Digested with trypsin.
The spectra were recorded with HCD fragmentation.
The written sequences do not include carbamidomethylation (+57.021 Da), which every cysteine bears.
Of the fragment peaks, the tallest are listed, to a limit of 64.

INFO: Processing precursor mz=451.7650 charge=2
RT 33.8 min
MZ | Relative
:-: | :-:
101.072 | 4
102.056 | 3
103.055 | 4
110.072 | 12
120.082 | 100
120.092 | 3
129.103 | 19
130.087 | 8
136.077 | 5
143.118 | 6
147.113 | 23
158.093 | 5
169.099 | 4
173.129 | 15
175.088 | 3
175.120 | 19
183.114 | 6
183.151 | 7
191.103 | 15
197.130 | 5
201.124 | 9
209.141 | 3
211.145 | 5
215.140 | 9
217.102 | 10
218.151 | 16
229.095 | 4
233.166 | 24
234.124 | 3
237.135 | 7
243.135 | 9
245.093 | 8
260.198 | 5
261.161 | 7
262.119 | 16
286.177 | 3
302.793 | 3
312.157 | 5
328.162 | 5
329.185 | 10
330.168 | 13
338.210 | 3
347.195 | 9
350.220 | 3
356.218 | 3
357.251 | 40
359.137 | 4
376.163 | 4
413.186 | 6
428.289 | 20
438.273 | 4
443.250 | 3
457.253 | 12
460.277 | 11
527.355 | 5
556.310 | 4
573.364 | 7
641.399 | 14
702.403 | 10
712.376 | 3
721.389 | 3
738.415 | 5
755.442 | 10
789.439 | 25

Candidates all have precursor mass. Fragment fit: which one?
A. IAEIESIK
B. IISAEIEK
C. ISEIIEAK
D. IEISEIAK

Candidate C: ISEIIEAK. Series b and y, matched ions: 3 for A, 2 for B, 10 for C and 7 for D.

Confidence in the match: confident, 99%
Peaks accounted for: 102.056: immonium E, 129.103: y1-H2O, 130.087: y1-NH3, 147.113: y1, 173.129: a2, 183.114: b2-H2O, 201.124: b2, 218.151: y2, 312.157: b3-H2O, 329.185: y3-H2O, 330.168: b3, 338.210: EII-H2O internal, 347.195: y3, 356.218: EII internal, 443.250: b4, 460.277: y4, 573.364: y5, 702.403: y6, 789.439: y7
Likely interfering peptide: FNNVAPLK, charge 2, m/z 451.76; its peaks: 260.198: y2, 262.119: b2, 357.251: y3, 376.163: b3, 428.289: y4, 527.355: y5, 641.399: y6, 755.442: y7